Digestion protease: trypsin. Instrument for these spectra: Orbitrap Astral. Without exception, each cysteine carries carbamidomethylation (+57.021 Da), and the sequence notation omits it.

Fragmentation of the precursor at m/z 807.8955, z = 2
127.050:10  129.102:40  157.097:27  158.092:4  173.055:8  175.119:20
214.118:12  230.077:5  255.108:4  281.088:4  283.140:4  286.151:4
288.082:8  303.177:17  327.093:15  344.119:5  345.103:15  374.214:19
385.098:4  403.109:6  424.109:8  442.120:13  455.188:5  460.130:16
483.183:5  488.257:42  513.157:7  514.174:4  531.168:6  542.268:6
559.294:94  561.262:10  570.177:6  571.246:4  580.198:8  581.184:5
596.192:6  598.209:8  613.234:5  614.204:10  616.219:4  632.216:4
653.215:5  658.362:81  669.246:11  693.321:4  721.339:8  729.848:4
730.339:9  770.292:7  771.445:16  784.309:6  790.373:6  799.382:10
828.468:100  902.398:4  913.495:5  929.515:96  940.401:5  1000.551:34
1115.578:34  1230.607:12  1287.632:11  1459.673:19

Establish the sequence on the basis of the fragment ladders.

Neutral precursor mass: 1613.776 Da, from m/z 807.8955 at charge 2+.

Starting from water plus a proton (19.018), the y series reads from the C-terminus:
y1 175.119: +156.101 = R
y2 303.177: +128.058 = Q
y3 374.214: +71.037 = A
y4 488.257: +114.043 = N
y5 559.294: +71.037 = A
y6 658.362: +99.068 = V
y7 771.445: +113.083 = L/I
y8 828.468: +57.023 = G
y9 929.515: +101.047 = T
y10 1000.551: +71.036 = A
y11 1115.578: +115.027 = D
y12 1230.607: +115.029 = tentatively D
y13 1287.632: +57.025 = G
From the last y ion to the whole peptide (MH+): 327.15 = a gap (residues unknown)

b ladder (N-terminus first), start = proton (1.007):
b? 157.097: +156.090 = a gap that fits R, or G + V (order open)
b? 214.118: +57.021 = G

b 214.118 plus y 1287.632 differs from the neutral mass plus two protons by 114.04 = N

From these steps alone: <156.090>GNG<115.029>DATGLVANAQR. Mass does not tell L from I, so L stands for either.

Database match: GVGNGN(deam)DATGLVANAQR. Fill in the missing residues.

Gap 156.090 -> GV (156.090)
Gap 115.029 -> N(deam) (115.027)
Its calculated mass is 1613.776 Da, and the precursor gives 1613.776.

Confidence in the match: highly likely
Alternative assignments: GVGN(deam)GNDATGLVANAQR, less likely
Marked peaks for the leading candidate: y1 +R 175.119, y2 +Q 303.177, y3 +A 374.214, y4 +N 488.257, y5 +A 559.294, y6 +V 658.362, y7 +L 771.445, y8 +G 828.468, y9 +T 929.515, y10 +A 1000.551, y11 +D 1115.578, y12 +N(deam) 1230.607, y13 +G 1287.632, y15++ +GN 729.848, b2 +GV 157.097, b3 +G 214.118, y1-NH3 158.092, y2-NH3 286.151, y5-NH3 542.268, y15-NH3++ 721.339, b6-NH3 483.183, b7-NH3 598.209, b8-NH3 669.246, b9-NH3 770.292, b11-NH3 940.401, a2 129.102, prec-NH3++ 799.382, int GN(deam) 173.055, int GN(deam)D 288.082, int GNGN(deam) 344.119